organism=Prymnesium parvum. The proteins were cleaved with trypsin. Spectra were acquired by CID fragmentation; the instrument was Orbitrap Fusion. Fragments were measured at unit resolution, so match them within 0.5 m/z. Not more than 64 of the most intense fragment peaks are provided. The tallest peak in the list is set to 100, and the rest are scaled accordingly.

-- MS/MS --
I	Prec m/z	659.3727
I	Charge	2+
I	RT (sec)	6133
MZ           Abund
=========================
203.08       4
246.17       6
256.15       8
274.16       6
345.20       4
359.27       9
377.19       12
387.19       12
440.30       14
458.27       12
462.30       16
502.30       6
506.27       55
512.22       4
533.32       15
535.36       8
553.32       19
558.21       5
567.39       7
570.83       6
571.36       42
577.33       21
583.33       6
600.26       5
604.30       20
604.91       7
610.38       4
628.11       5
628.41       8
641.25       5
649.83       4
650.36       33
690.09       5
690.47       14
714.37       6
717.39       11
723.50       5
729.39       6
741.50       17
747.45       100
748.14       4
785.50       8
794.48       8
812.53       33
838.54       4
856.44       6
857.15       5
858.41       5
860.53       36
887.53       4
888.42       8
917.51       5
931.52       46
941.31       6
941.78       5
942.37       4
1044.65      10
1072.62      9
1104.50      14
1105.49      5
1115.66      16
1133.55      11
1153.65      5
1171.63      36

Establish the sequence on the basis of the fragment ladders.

The precursor ion at m/z 659.3727 carries charge 2+, so its neutral mass is 1316.731 Da.

Here is the y series, read from the C-terminus and starting from water plus a proton (19.018):
y? 377.19: +358.17 = a gap, not read here
y? 506.27: +129.08 = E
y? 577.33: +71.06 = A
y? 690.47: +113.14 = L/I
y? 747.45: +56.98 = G
y? 860.53: +113.08 = L/I
y? 931.52: +70.99 = A
y? 1044.65: +113.13 = L/I
y? 1115.66: +71.01 = A
From the last y ion to the whole peptide (MH+): 202.08 = a gap that could be A + M, or D + S, or T + T

b series, read from the N-terminus, beginning at a proton (1.007):
b2 203.08: +202.07 = a gap that could be A + M, or D + S, or T + T
b3 274.16: +71.08 = A
b4 387.19: +113.03 = L/I
b5 458.27: +71.08 = A
b6 571.36: +113.09 = L/I
b7 628.41: +57.05 = G
b8 741.50: +113.09 = L/I
b9 812.53: +71.03 = A
b11 1072.62: +260.09 = a gap that could be E + M, or F + L/I, or L/I + M(+15.99), or P + Y
b12 1171.63: +99.01 = V
From the final b ion to the whole peptide (MH+ minus water): 128.10 = K/Q

Between the cleavages of b 1072.62 and y 377.19, by the precursor mass: 131.06 = M

So far the sequence reads [202.07 Da]ALALGLAEMV(K/Q), with masses in place of the unread parts. L stands for leucine or isoleucine, which have the same mass.

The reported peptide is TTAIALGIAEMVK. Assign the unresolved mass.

202.07 = TT (calculated 202.095)
Calculated mass 1316.737 Da; observed 1316.731 Da.

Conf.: 0.99
Assignments: y7 (747.45), y4 (506.27), y9 (931.52), b6 (571.36), b12 (1171.63), y8 (860.53), precursor-H2O²⁺ (650.36), b9 (812.53), y5 (577.33), b6-H2O (553.32), b8 (741.50), y11 (1115.66), y6 (690.47), b5-H2O (440.30), b5 (458.27), y3 (377.19), b4 (387.19), y10 (1044.65), a4 or y3-H2O (359.27), b11 (1072.62), b7 (628.41), b9-H2O (794.48), b3-H2O (256.15), b3 (274.16), y7-H2O (729.39), b8-H2O (723.50), b12-H2O (1153.65), b7-H2O (610.38), b2 (203.08)